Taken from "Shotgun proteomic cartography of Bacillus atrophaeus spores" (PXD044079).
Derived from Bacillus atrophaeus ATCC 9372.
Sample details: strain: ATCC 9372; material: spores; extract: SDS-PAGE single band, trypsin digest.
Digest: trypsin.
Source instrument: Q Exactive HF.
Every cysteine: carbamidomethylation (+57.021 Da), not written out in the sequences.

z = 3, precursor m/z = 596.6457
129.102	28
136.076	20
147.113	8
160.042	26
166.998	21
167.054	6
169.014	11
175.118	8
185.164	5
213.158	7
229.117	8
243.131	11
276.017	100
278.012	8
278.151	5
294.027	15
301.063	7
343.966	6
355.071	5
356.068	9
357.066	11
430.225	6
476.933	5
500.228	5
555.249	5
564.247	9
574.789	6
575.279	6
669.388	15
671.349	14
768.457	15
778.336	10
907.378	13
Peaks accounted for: 147.113: y1; 278.151: y2; 778.336: y6; 907.378: y7; 669.388: b7; 768.457: b8; 129.102: y1-H2O
Top candidate: AGKVEIAVLEENQEMK (prob. 90%)
PTMs: none; Elemental formula: C76H130N20O27S; Error: +1.0 ppm; Cleavages seen: 6 of 15; Source protein: Isomerase (BATR1942_01800, A0ABN3Z5X2); Location: 261-276; Organism: Bacillus atrophaeus